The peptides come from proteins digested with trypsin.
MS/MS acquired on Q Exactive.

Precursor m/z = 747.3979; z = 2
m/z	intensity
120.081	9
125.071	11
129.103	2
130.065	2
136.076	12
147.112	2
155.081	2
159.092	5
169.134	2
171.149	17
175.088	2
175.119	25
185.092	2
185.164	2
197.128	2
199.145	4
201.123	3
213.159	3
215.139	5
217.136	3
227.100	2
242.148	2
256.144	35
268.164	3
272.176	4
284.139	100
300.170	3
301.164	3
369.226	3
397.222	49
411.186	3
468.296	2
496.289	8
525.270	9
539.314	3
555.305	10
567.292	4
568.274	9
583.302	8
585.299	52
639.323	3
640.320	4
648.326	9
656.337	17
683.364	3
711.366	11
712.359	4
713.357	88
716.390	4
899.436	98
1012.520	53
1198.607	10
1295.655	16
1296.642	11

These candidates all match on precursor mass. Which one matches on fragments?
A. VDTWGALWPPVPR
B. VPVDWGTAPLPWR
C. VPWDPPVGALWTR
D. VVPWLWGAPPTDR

(D)
Number of matched b and y ions: 3 for A, 3 for B, 2 for C and 10 for D.

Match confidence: 0.99
Fragment ions:
ion	m/z
internal PW	284.14
y(8)	899.44
y(7)	713.36
y(9)	1012.52
y(5)	585.30
internal PWL	397.22
internal PW-CO	256.14
y(1)	175.12
y(6)	656.34
a(2)	171.15
y(11)	1295.66
internal PWLWGA	711.37
y(11) isotope	1296.64
y(10)	1198.61
y(5)-NH3	568.27
y(11)++	648.33
internal VPWL	496.29
internal PWLW	583.30
immonium W	159.09
internal PWLWG	640.32
internal PWLWGA isotope	712.36
b(2)	199.15
internal WL-CO	272.18
y(5)-H2O	567.29
internal WL	300.17
internal PPTD	411.19
internal VP-CO	169.13
internal VP	197.13